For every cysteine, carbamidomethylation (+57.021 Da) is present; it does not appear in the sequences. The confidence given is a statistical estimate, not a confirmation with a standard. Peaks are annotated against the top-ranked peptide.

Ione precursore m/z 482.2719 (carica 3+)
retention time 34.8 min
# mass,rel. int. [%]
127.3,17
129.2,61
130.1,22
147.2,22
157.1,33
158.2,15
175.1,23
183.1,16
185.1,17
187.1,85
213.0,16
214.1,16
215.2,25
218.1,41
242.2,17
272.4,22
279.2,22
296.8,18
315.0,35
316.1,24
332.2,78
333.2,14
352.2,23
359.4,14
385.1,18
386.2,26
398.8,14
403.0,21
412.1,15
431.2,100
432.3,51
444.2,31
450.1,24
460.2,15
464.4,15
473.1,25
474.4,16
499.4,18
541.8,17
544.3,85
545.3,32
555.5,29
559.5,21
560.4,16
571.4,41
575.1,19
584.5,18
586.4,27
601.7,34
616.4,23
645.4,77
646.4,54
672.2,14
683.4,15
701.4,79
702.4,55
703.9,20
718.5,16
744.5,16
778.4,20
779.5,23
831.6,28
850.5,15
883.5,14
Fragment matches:
* 147.2 = y1 +K
* 218.1 = y2 +A
* 332.2 = y3 +N
* 431.2 = y4 +V
* 544.3 = y5 +L
* 645.4 = y6 +T
* 744.5 = y7 +V
* 242.2 = b3 +AGI
* 586.4 = b6 +KES
* 701.4 = b7 +D
* 352.2 = b4-18
* 129.2 = b2 or y1-18
* 545.3 = y5 M+1
Likeliest peptide: AGIKESDVTLVNAK (confidence 99%)
Modifications: none; Elemental formula: C62H109N17O22; Calculated mass: 1443.7933 Da; Intensity explained: 35%; Neutral mass: 1443.794 Da; Order not fixed by the main ion series: A1-I3, K4-S6

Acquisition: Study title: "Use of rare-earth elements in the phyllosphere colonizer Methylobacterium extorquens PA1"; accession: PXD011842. The sample derives from Methylorubrum extorquens PA1. The sample: strain: PA1; material: bacterial cells; setting: in planta (Arabidopsis thaliana phyllosphere). Digestion of the proteins employed trypsin. These are HCD spectra acquired on Orbitrap Fusion. Fragment m/z values are accurate only to about 0.5.